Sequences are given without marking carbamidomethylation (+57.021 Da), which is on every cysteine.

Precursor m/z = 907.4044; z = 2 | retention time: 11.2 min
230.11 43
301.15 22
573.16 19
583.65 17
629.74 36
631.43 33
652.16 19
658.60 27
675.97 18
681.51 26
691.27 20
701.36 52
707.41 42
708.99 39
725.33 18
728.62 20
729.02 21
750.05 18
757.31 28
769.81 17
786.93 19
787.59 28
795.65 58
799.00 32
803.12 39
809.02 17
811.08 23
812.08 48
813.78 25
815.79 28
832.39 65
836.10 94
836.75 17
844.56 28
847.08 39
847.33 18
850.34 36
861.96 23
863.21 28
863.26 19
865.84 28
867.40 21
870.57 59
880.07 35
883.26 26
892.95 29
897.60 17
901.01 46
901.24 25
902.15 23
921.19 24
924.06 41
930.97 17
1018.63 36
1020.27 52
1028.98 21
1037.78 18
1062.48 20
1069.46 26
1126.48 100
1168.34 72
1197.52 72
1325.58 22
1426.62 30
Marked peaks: b3 = 230.11; b4 = 301.15; y6 = 725.33; y8 = 867.40; y11-CH4SO = 1062.48; y10 = 1069.46; y11 = 1126.48; y12 = 1197.52; y13 = 1325.58; y14 = 1426.62
Peptide call: TGAASTQAGSDAATM[Oxidation]NSTR
Estimated probability: 0.99
Not ruled out: none
Theoretical neutral mass: 1812.7908 Da
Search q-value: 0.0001
Protein: Splicing factor U2AF family SnRNP auxilary factor large subunit, RRM domain-containing protein (TGME49_319850, A0A125YLN8)
Position in protein: 246-264
Taxon: Toxoplasma gondii
Precursor neutral mass: 1812.794 Da
Residues whose order the peaks leave open: T1-A3, S10-D11, T14-R19

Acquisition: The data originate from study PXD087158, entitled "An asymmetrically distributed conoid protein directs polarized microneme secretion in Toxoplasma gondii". The biological source of the sample is Toxoplasma gondii ME49. Experimental condition: extract: streptavidin enrichment of biotinylated proteins, in-gel tryptic digest. Digestion of the proteins employed trypsin.